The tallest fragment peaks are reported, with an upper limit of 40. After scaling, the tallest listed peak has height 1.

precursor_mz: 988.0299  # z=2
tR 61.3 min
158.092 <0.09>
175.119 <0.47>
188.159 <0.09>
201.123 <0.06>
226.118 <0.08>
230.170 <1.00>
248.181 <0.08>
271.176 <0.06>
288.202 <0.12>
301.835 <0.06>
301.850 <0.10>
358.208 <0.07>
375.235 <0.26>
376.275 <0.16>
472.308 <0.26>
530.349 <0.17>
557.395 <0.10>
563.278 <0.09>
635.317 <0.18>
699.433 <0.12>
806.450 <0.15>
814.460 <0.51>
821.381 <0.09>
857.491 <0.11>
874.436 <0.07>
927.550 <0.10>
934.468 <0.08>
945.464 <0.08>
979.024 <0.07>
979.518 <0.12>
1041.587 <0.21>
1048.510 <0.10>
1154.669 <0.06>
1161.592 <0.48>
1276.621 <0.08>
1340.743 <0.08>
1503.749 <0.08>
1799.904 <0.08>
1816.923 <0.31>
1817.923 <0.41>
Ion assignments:
230.17 → intact tag
814.46 → b(5)+
1161.59 → y(10)+
175.12 → y(1)+
472.31 → b(2)+
375.24 → y(3)+
1041.59 → b(7)+
635.32 → y(5)+
979.52 → parent-NH3++
699.43 → b(4)+
288.20 → y(2)+
927.55 → b(6)+
1048.51 → y(9)+
557.40 → a(3)+
821.38 → y(7)+
158.09 → y(1)-NH3+
1503.75 → y(13)+
1340.74 → b(10)+
934.47 → y(8)+
1276.62 → y(11)+
358.21 → y(3)-NH3+
979.02 → parent-H2O++
201.12 → internal SL
271.18 → y(2)-NH3+
1154.67 → b(8)+
First choice: (tmt)-KNLNDLNLGEMESLR (likely); else K(tmt)NLNDLNLGEMESLR (unlikely)
Same sequence; the site is what is uncertain.
From protein: Hemocyanin type 1 (A0A7R6RYX0)
Location: 1277-1291
Neutral mass: 1974.045 Da

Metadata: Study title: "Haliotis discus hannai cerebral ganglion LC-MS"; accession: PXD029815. The biological material was derived from Haliotis discus hannai. Recorded for this sample: run type: fraction series; material: cerebral ganglion; time of day: 00:00 (group D) and 12:00 (group L) mixed in TMT set. The digesting enzyme was trypsin. The instrument was LTQ FT, and the fragmentation method was HCD.